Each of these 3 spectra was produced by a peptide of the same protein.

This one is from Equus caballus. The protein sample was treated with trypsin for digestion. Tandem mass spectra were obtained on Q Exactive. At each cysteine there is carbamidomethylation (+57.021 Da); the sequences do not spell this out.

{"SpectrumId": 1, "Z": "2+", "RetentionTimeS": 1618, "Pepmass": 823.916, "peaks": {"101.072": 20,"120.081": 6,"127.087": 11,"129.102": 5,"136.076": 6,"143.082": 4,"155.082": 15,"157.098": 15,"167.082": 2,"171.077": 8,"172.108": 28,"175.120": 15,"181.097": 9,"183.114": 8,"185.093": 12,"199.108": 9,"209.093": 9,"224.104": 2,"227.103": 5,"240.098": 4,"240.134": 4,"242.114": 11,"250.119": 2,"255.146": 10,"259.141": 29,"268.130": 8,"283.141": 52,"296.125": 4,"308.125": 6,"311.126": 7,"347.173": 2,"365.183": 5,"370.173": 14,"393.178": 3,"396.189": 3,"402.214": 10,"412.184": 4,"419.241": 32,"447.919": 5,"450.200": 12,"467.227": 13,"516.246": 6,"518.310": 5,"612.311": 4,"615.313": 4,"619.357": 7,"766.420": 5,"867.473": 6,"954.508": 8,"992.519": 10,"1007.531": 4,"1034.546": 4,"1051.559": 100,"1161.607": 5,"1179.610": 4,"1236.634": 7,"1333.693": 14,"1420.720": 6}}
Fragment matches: 175.120 y1 +R, 419.241 y3 +PF, 518.310 y4 +V, 619.357 y5 +T, 766.420 y6 +F, 867.473 y7 +T, 954.508 y8 +S, 1051.559 y9 +P, 1179.610 y10 +Q, 1236.634 y11 +G, 1333.693 y12 +P, 1420.720 y13 +S, 227.103 b2 +EP, 402.214 y3-NH3, 1161.607 y10-H2O, 209.093 b2-H2O, 296.125 b3-H2O, 393.178 b4-H2O, 450.200 b5-H2O, 199.108 a2, 127.087 PG-CO internal, 155.082 PG internal, 157.098 PS-CO internal, 167.082 PS-H2O internal, 185.093 PS internal, 224.104 SPG-H2O internal, 242.114 SPG internal, 283.141 PGQ internal, 370.173 SPGQ internal, 467.227 PSPGQ internal, 101.072 imm. Q, 120.081 imm. F
Putative peptide: EPSPGQPSTFTVPFR - firm

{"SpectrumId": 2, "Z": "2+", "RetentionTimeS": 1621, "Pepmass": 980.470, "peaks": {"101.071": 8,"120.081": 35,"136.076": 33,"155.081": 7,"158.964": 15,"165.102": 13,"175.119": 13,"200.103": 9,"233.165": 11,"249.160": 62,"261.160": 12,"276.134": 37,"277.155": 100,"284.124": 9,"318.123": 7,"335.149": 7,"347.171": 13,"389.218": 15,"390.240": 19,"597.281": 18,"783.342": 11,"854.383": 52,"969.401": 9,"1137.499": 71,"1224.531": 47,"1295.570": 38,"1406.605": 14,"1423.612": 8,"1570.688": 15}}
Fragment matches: 175.119 y1 +R, 335.149 y2 +C, 597.281 y4 +YV, 783.342 y6 +GE, 854.383 y7 +A, 969.401 y8 +D, 1137.499 y10 +PA, 1224.531 y11 +S, 1295.570 y12 +A, 1570.688 y14 +FQ, 277.155 b2 +LY, 390.240 b3 +I, 318.123 y2-NH3, 1406.605 y13-NH3, 249.160 a2, 200.103 QA internal, 233.165 IF-CO internal, 261.160 IF internal, 276.134 FQ internal, 284.124 PAD internal, 347.171 FQA internal, 389.218 IFQ internal, 101.071 imm. Q, 120.081 imm. F, 136.076 imm. Y
Putative peptide: LYIFQASPADAGEYVCR - firm

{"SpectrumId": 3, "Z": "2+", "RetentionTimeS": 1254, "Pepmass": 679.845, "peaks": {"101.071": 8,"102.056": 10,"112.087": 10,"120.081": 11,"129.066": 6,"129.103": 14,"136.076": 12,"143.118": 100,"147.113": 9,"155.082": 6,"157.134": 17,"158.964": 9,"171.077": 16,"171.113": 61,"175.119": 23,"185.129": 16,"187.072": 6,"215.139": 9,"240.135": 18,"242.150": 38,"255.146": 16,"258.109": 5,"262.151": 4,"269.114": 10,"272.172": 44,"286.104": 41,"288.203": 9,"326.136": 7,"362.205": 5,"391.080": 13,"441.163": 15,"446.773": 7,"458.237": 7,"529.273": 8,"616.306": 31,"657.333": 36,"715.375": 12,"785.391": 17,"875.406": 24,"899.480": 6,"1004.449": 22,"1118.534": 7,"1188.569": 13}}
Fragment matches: 175.119 y1 +R, 272.172 y2 +P, 458.237 y4 +GE, 529.273 y5 +A, 616.306 y6 +S, 715.375 y7 +V, 875.406 y8 +C, 1004.449 y9 +E, 1188.569 y11 +AL, 171.113 b2 +AV, 242.150 b3 +A, 255.146 y2-NH3, 143.118 a2, 101.071 AG-CO internal, 129.066 AG internal, 157.134 AL-CO internal, 185.129 AL internal, 187.072 GE internal, 258.109 AGE internal, 102.056 imm. E, 112.087 imm. R-NH3
Putative peptide: AVALECVSAGEPR - firm

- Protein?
  Basement membrane-specific heparan sulfate proteoglycan core protein (HSPG2, F7DMY7).